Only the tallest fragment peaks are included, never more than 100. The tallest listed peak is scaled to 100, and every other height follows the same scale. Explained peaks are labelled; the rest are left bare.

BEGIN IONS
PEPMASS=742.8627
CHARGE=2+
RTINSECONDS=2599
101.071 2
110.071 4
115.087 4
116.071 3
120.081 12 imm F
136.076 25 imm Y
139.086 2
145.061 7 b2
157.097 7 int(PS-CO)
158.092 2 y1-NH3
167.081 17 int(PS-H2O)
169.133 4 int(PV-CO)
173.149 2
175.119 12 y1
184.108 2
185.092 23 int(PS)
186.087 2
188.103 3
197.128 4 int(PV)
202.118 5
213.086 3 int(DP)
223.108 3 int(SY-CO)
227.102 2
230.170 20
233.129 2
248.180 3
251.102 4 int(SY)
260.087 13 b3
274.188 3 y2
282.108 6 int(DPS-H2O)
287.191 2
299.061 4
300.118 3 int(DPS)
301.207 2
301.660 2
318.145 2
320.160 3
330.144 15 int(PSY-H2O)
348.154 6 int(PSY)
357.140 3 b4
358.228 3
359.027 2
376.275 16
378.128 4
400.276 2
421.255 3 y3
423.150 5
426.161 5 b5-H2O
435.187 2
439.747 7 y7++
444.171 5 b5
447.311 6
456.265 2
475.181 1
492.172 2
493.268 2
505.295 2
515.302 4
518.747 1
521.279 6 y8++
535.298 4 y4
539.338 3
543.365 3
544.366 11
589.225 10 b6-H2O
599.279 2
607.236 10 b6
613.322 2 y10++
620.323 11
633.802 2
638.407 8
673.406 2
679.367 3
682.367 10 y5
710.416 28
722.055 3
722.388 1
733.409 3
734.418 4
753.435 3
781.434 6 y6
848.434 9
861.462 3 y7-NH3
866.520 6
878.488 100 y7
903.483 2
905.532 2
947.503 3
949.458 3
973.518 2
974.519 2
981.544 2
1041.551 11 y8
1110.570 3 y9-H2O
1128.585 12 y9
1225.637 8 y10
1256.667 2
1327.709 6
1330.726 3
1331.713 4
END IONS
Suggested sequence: SGDPSYPVFNFVR, near certain, 99%
Precursor error: +0.9 ppm | Neutral mass: 1483.711 Da

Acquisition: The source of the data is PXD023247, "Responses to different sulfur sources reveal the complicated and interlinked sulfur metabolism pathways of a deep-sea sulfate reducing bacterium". Source organism: Oceanidesulfovibrio marinus. Conditions of this sample: run type: fraction series; strain: CS1; material: cells. Digestion enzyme: trypsin. The mass spectrometer used was Q Exactive Plus, with HCD as the fragmentation method.